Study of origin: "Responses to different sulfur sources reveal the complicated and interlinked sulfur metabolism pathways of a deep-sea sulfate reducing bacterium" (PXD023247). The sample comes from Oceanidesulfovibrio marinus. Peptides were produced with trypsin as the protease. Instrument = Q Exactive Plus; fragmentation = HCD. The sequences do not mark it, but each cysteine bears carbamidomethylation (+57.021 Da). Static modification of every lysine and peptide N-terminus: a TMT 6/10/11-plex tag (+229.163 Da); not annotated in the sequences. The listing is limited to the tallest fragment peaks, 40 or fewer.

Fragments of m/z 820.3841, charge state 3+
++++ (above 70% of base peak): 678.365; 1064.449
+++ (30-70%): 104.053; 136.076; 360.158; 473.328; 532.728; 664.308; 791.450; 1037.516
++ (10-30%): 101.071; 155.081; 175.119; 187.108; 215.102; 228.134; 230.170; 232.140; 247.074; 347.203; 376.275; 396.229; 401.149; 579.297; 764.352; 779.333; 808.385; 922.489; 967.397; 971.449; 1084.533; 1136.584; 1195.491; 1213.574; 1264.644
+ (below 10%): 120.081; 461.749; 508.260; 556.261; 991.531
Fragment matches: 101.071 imm Q, 104.053 imm M, 136.076 imm Y, 155.081 int. PG, 175.119 y1, 187.108 int. DV-CO, 215.102 int. DV, 228.134 int. VQ, 230.170 tag ion, 247.074 int. MD, 347.203 y3, 360.158 int. LMD, 401.149 int. PGMD, 508.260 b2, 532.728 y10(2+), 579.297 b3, 664.308 y6, 678.365 b4, 779.333 y7, 791.450 b5, 922.489 b6, 967.397 y9, 1037.516 b7, 1064.449 y10, 1136.584 b8, 1195.491 y11, 1264.644 b9
Candidate peptides:
1. YDAVLMDVQMPGMDGMEATR - near certain
Modified residues: only the fixed ones | Molecular formula: C100[13C]4H168N25[15N]O34S4 | Calculated monoisotopic mass: 2458.1204 Da | Precursor mass error: +4.1 ppm | Explained intensity: 79% | Precursor neutral mass: 2458.130 Da | Order not fixed by the main ion series: Y1-D2, G12-M13, G15-E17, A18-T19